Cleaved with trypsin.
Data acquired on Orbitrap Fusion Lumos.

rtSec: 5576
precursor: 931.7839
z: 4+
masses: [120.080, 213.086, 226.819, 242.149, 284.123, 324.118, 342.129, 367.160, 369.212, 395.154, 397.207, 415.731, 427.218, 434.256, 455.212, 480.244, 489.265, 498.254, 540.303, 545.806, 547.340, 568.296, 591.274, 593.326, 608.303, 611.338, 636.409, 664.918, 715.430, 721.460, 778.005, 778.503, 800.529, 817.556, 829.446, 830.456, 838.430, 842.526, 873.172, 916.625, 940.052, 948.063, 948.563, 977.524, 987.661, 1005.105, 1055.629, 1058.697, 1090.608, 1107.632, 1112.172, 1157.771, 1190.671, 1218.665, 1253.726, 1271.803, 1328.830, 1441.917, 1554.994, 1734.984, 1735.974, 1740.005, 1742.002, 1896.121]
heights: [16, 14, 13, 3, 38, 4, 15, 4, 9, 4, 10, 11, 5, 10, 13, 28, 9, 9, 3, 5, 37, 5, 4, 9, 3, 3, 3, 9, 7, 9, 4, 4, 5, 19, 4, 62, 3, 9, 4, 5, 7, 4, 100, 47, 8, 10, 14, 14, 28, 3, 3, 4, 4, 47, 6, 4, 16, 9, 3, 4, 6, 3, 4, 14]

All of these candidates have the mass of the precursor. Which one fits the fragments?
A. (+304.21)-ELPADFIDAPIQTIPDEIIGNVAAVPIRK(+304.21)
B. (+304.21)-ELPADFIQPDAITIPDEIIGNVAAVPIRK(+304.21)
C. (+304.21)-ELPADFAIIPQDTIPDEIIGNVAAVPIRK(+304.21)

Candidate B: (+304.21)-ELPADFIQPDAITIPDEIIGNVAAVPIRK(+304.21). Matched b and y fragment ions: 24 for A, 27 for B and 23 for C.

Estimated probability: 99%
Fragment assignments:
mz,ion
948.563,y15++
830.456,b5+
1218.665,b8+
977.524,b6+
284.123,internal PAD
547.340,b2+
1090.608,b7+
817.556,y4+
1328.830,y10+
120.080,immonium F
342.129,internal PDE
1896.121,y15+
1058.697,y7+
213.086,internal PD
1055.629,y17++
455.212,internal IPDE
397.207,internal LPAD
434.256,b1+
1005.105,y16++
721.460,y11++
1441.917,y11+
664.918,y10++
842.526,y13++
498.254,internal PDAIT
987.661,y6+
715.430,b4+
940.052,y15-NH3++
1253.726,y21++
800.529,y4-NH3+
427.218,internal TIPD
916.625,y5+
568.296,internal PDEII
778.503,y12++ M+1
1190.671,a8+
1271.803,y9+
778.005,y12++
324.118,internal PDE-H2O
1157.771,y8+
1112.172,y18++
242.149,internal IQ
611.338,internal PDAITI
1554.994,y12+
636.409,y9++